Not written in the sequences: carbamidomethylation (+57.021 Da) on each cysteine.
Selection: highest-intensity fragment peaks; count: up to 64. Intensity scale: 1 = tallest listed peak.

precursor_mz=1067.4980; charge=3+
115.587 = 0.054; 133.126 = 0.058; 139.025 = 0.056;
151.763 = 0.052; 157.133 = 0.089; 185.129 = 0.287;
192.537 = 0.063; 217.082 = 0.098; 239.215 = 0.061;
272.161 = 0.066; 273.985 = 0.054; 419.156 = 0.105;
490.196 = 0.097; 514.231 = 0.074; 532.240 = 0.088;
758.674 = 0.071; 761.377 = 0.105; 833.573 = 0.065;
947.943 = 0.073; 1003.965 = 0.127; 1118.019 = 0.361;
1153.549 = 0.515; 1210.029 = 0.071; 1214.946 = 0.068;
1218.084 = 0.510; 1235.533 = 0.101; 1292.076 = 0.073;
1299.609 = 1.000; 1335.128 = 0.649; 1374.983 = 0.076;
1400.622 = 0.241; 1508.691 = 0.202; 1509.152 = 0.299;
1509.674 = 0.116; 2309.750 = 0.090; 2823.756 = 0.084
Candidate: IASEMAYEAVELTAAEMRGTGEESREGGQK
Confidence in the match: 0.90
Other possibilities: nothing close
Measured neutral mass: 3199.472 Da
Fragment assignments: 157.133 a2, 185.129 b2, 217.082 int. SE, 272.161 b3, 419.156 int. ASEM, 514.231 b5-H2O, 532.240 b5, 761.377 y7, 1003.965 y19(2+), 1118.019 y21(2+), 1153.549 y22(2+), 1218.084 y23(2+), 1299.609 y24(2+), 1335.128 y25(2+), 1400.622 y26(2+), 1508.691 y28(2+)

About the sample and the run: Species of origin: Homo sapiens. Part of the Human Proteome Project chromosome-centric effort to find missing proteins in ejaculated human spermatozoa. Sperm proteins were fractionated and analysed by shotgun LC-MS/MS, with candidate missing proteins validated by targeted LC-SRM and antibody-based methods. Recorded for this sample: material: ejaculated spermatozoa. The protease used was trypsin. Fragmentation type: HCD.